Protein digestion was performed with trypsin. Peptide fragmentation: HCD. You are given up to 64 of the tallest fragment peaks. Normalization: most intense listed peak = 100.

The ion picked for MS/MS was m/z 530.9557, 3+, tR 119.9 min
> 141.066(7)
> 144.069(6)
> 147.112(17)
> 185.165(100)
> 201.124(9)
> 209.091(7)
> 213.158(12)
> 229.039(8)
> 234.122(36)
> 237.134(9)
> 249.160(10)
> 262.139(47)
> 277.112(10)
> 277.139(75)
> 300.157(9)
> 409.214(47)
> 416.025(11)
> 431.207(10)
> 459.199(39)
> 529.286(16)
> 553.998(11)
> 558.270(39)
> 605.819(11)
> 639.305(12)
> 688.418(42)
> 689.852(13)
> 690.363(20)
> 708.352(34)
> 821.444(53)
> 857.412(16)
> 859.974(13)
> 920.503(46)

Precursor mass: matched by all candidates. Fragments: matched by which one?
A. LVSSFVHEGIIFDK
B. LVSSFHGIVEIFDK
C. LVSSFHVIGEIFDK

C, peptide LVSSFHVIGEIFDK. b and y ions matched in the spectrum: 7 for A, 7 for B and 9 for C.

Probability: 99%
Peak labels:
a2 185.165
y7 821.444
y3 409.214
y2 262.139
y8 920.503
int(SSFH) 459.199
y6 708.352
y1 147.112
y9^2+ 529.286
y12^2+ 689.852
b2 213.158
int(IGE) 300.157
int(HV) 237.134